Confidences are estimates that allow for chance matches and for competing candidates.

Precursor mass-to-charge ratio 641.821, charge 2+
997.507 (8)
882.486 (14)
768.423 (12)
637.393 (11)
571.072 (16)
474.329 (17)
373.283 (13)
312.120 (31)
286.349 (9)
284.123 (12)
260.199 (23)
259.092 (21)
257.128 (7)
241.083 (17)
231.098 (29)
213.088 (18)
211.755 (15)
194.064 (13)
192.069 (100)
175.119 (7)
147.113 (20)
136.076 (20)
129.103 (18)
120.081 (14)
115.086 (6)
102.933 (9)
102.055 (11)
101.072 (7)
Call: EEAANMYTILK
Match confidence: near certain, 99%
Alternative assignments: n/a
Molecular formula: C56H91N13O19S | Calculated monoisotopic mass: 1281.6275 Da | Backbone bonds with an ion: 8 of 10 | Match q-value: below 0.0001 | Organism: Bacillus subtilis
Annotation: 102.06 is a1 | 129.10 is y1-H2O | 136.08 is Imm-Y | 147.11 is y1 | 231.10 is a2 | 241.08 is b2-H2O | 259.09 is b2 | 260.20 is y2 | 312.12 is b3-H2O | 373.28 is y3 | 474.33 is y4 | 637.39 is y5 | 768.42 is y6 | 882.49 is y7

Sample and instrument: Sample source (organism): Bacillus subtilis subsp. subtilis str. 168. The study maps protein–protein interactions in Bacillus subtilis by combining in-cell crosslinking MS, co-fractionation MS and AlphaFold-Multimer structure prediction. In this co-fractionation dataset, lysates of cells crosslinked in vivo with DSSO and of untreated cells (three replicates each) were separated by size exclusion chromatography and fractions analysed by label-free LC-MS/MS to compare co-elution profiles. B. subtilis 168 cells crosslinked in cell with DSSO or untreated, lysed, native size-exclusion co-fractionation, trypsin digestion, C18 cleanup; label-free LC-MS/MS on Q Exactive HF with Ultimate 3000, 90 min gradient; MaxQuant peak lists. Conditions of this sample: strain: 168. The sample was digested using trypsin.